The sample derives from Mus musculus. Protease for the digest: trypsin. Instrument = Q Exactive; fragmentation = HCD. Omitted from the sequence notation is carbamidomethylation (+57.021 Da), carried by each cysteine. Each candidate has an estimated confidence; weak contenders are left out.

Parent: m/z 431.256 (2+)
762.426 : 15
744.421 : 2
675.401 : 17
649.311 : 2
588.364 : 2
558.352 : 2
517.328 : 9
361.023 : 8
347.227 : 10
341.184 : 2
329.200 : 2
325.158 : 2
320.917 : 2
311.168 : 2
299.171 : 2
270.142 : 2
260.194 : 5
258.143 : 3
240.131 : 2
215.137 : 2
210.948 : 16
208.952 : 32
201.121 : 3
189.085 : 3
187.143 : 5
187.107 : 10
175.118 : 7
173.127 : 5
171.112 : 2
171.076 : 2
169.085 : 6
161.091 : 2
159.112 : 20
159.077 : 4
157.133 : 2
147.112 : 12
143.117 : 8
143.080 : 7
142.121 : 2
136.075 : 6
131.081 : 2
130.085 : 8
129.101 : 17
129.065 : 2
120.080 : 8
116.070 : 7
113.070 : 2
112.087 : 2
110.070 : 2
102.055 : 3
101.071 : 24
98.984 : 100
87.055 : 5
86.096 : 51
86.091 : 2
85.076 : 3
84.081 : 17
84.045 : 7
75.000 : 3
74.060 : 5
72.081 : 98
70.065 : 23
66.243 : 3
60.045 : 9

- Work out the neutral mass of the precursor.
  Using (m/z − 1.00728) × 2, the mass is 860.497 Da.

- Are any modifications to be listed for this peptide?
  No, none to report.

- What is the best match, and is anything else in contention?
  {"VSSAGLSLK": "almost certain, 99%"}

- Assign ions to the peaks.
  60.045,Imm-S
72.081,Imm-V
84.081,Imm-K-NH3
86.096,Imm-L/I
101.071,int(AG-CO)
129.065,int(AG)
129.101,y1-H2O
130.085,y1-NH3
131.081,int(SA-CO)
143.117,int(GL-CO)
147.112,y1
159.077,int(SA)
159.112,a2
171.112,int(GL)
173.127,int(LS-CO)
187.107,b2
201.121,int(LS)
240.131,int(GLS-H2O)
258.143,int(GLS)
260.194,y2
329.200,y7-H2O 2+
347.227,y3
517.328,y5
588.364,y6
675.401,y7
744.421,y8-H2O
762.426,y8

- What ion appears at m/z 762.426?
  Ion y8 is the peak at m/z 762.426: the last 8 residues (SSAGLSLK), charge 1+.

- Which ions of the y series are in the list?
  y1, y2, y3, y5, y6, y7 and y8.